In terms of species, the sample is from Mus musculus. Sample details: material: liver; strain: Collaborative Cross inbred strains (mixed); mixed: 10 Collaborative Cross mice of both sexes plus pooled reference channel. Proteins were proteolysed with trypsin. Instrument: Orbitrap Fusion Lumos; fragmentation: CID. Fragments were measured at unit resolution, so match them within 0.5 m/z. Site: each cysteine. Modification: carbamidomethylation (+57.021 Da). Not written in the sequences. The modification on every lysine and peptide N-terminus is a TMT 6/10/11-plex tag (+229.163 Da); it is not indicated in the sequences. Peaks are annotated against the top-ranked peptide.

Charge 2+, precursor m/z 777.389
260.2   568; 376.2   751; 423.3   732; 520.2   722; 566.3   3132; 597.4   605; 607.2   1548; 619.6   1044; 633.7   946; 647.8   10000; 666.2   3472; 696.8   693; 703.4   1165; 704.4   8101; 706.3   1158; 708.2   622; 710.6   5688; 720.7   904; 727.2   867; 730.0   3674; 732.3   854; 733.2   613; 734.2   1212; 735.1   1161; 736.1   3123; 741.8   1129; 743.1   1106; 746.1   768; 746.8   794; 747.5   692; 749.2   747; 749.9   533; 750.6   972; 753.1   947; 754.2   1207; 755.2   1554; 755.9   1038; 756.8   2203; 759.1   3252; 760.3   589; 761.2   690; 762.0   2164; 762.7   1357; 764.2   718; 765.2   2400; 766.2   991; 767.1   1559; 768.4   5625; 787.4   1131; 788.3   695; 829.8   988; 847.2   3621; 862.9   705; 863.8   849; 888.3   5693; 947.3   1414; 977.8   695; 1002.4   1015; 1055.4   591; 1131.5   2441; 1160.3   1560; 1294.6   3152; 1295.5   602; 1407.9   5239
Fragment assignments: 704.4 b_4, 888.3 b_6, 768.4 precursor-H2O^2, 1407.9 b_10, 666.2 y_5, 1294.6 b_9, 1131.5 b_8, 607.2 b_3, 947.3 y_8, 1002.4 b_7, 423.3 y_3, 761.2 y_6-H2O, 1295.5 b_9 iso1, 260.2 y_2
Proposed sequence: DFDPAINEYLQ
Probability: 99%
PTMs: only the fixed ones
Molecular formula: C68[13C]4H105N14[15N]O23
Calculated monoisotopic mass: 1552.7612 Da
Intensity explained: 35%